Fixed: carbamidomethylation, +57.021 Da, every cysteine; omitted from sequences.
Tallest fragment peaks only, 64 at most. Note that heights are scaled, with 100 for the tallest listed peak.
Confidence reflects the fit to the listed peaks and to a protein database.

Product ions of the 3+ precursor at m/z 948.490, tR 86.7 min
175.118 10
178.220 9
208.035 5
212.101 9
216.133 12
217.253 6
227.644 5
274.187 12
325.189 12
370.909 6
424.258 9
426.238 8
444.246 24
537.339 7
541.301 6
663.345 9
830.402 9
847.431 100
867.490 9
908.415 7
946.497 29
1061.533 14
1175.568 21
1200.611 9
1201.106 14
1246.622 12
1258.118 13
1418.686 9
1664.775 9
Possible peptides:
1. LSKDPNIVIAKMDATANDVPSPYEVR | 0.99
Matched intensity: 90% | Bonds covered: 14 of 25 | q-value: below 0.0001 | From protein: Protein disulfide-isomerase A3 (PDIA3, P30101) | Precursor neutral mass: 2842.448 Da | Order not fixed by the main ion series: L1-K3, N6-V8, I9-K11, M12-D13, A14-T15, P20-S21, P22-E24
Assignments: 175.118 is y1 +R, 274.187 is y2 +V, 663.345 is y5 +PYE, 847.431 is y7 +PS, 946.497 is y8 +V, 1061.533 is y9 +D, 1175.568 is y10 +N, 1246.622 is y11 +A, 1418.686 is y13 +AT, 1664.775 is y15 +MD, 1200.611 is y22^2+, 1258.118 is y23^2+ +D, 444.246 is b4, 541.301 is b5 +P, 867.490 is b8 +NIV, 830.402 is y7-17, 426.238 is b4-18, 212.101 is int(PN), 216.133 is int(SK), 325.189 is int(PNI), 424.258 is int(PNIV), 537.339 is int(PNIVI), 1201.106 is y22^2+ isotope

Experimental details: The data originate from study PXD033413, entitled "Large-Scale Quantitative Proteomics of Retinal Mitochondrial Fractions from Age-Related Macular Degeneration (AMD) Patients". Sample species: Homo sapiens. Digestion enzyme: trypsin. Source instrument: Orbitrap Fusion Lumos.